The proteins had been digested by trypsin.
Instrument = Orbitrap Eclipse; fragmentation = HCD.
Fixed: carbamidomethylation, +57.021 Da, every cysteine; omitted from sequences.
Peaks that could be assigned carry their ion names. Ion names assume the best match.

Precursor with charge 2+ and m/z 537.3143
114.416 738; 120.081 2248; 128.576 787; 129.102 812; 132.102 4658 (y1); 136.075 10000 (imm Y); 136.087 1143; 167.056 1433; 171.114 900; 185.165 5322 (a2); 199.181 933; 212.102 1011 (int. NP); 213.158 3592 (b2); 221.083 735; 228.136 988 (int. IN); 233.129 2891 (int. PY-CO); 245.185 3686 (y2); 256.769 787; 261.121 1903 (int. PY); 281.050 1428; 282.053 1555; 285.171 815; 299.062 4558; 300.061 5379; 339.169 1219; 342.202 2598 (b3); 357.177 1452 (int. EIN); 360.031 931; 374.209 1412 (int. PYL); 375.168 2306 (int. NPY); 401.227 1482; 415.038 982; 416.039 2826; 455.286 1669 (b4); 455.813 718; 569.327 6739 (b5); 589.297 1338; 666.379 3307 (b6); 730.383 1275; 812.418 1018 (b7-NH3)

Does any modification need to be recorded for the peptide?
None.

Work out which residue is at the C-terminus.
L/I = leucine or isoleucine.

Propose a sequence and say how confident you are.
VIEINPYLL
Reliability: high

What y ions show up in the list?
y1 and y2.

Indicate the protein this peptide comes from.
Proteasome subunit beta (Psmb8, A0A3L7ILB3), residues 106 to 114; number of other genes with the same peptide: 3.